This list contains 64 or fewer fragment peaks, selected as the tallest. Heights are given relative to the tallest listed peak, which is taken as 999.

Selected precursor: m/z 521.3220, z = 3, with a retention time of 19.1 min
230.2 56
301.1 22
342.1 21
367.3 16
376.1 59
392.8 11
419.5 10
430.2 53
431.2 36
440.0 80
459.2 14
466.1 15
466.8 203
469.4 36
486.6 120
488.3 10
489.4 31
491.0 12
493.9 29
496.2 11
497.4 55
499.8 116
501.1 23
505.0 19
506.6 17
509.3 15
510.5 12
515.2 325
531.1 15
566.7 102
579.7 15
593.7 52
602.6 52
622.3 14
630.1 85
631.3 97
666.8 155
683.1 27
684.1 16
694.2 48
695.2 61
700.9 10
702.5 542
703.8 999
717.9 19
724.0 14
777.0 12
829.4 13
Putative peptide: (tmt)-AEAEAQK(tmt)K(tmt) (prob. 99%)
Modified residues: a TMT 6/10/11-plex tag on the N-terminus, a TMT 6/10/11-plex tag on K7 and a TMT 6/10/11-plex tag on K8
Monoisotopic mass: 1560.9444 Da
Share of listed intensity explained: 28%
Bond coverage: 5 of 7
Taxon: Mus musculus
Precursor neutral mass: 1560.944 Da
Ion assignments:
230.2 56 unknown
301.1 22 b_1
342.1 21 b_5-18^2
367.3 16 unknown
376.1 59 y_1
392.8 11 unknown
419.5 10 unknown
430.2 53 b_2
431.2 36 unknown
440.0 80 unknown
459.2 14 unknown
466.1 15 unknown
466.8 203 y_4^2
469.4 36 unknown
486.6 120 unknown
488.3 10 unknown
489.4 31 unknown
491.0 12 unknown
493.9 29 unknown
496.2 11 unknown
497.4 55 unknown
499.8 116 unknown
501.1 23 b_3
505.0 19 unknown
506.6 17 unknown
509.3 15 unknown
510.5 12 unknown
515.2 325 parent-18^3
531.1 15 unknown
566.7 102 y_6^2
579.7 15 unknown
593.7 52 b_7^2
602.6 52 unknown
622.3 14 unknown
630.1 85 b_4
631.3 97 y_7^2
666.8 155 unknown
683.1 27 unknown
684.1 16 unknown
694.2 48 unknown
695.2 61 unknown
700.9 10 unknown
702.5 542 unknown
703.8 999 unknown
717.9 19 unknown
724.0 14 unknown
777.0 12 unknown
829.4 13 unknown

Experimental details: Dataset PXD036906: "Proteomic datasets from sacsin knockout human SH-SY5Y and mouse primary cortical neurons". Species: Mus musculus. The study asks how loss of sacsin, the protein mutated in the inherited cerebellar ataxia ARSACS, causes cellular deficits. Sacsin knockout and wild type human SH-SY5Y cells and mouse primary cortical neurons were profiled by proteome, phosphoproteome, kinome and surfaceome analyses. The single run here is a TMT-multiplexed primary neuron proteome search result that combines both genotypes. The protease used was trypsin. MS2 fragmentation method: CID. Expect fragment mass errors of up to 0.5 m/z.